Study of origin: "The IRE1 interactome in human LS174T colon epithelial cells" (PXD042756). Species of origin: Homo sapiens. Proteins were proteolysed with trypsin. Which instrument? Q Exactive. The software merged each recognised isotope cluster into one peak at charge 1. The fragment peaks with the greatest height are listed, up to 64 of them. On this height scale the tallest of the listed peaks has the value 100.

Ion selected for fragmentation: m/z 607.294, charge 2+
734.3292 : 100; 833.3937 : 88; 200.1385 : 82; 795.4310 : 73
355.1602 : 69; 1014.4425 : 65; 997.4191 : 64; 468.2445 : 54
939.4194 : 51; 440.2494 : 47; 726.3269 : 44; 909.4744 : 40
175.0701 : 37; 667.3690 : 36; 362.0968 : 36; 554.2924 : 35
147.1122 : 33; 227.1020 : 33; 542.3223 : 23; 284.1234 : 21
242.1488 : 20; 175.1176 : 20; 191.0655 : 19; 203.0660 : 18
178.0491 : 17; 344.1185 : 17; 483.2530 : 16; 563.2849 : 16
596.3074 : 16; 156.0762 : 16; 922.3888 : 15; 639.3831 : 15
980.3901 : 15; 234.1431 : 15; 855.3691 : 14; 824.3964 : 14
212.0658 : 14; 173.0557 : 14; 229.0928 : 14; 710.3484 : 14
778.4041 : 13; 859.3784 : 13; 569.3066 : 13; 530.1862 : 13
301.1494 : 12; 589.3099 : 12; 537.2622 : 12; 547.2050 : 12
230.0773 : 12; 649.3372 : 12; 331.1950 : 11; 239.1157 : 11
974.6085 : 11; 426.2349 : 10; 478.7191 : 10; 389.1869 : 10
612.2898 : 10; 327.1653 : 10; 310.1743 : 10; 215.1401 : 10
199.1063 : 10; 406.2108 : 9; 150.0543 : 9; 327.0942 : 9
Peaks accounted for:
173.0557  y2-H2O
191.0655  y2
200.1385  b2
242.1488  int GAL
284.1234  int PEG
344.1185  int NND
355.1602  int PEGA
426.2349  b4
468.2445  int PEGAL
483.2530  b5
530.1862  y5-NH3
537.2622  b6-NH3
547.2050  y5
554.2924  b6
639.3831  a7
667.3690  b7
778.4041  b8-NH3
795.4310  b8
909.4744  b9
997.4191  y10-NH3
1014.4425  y10
Top hit: AKPEGALQNNDG
Estimated probability: 99%
Also possible: nothing close
PTMs: none; Elemental formula: C49H80N16O20; Backbone bonds with an ion: 8 of 11; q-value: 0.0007; Organism: Homo sapiens; Neutral mass: 1212.573 Da; Cleavage: one end was not made by the enzyme; Stretches of unproven order: A1-K2, P3-E4, D11-G12